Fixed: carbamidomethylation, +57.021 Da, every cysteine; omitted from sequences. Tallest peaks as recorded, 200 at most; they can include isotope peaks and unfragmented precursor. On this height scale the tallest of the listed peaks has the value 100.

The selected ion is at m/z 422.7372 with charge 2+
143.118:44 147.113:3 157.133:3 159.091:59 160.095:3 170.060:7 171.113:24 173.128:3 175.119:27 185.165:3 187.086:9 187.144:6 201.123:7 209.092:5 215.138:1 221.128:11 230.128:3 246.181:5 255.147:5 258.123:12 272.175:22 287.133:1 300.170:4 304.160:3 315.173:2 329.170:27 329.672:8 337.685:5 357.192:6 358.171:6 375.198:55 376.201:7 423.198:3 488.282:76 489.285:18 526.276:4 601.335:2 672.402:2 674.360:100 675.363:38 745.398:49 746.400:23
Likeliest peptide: VAWIAQ[Deamidated]R
Assignment confidence: tentative, 55%
Lower-ranked matches: GLWLAER - tentative, 45%
Measured neutral mass: 843.460 Da
Fragment assignments under the best match: 175.119 is y1 +R; 304.160 is y2 +Q[Deamidated]; 375.198 is y3 +A; 488.282 is y4 +I; 674.360 is y5 +W; 337.685 is y5²⁺; 745.398 is y6 +A; 171.113 is b2 +VA; 357.192 is b3 +W; 287.133 is y2-NH3; 358.171 is y3-NH3; 329.170 is y5-NH3²⁺; 143.118 is a2; 230.128 is AW-CO internal; 258.123 is AW internal; 272.175 is WI-CO internal; 300.170 is WI internal; 159.091 is Imm-W; 160.095 is Imm-W 13C; 329.672 is y5-NH3²⁺ 13C; 376.201 is y3 13C; 489.285 is y4 13C; 675.363 is y5 13C; 746.400 is y6 13C

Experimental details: Calculus demineralized in EDTA, SP3 protocol (GuHCl, TCEP, CAA, magnetic beads), trypsin digestion, C18 StageTip desalting; nanoACQUITY C18 HSS T3 nanoLC, Q Exactive DDA top-12 HCD, positive mode. Sample details: extract: SP3 protein extraction, tryptic peptides. The sample was digested using trypsin. Acquired on Q Exactive.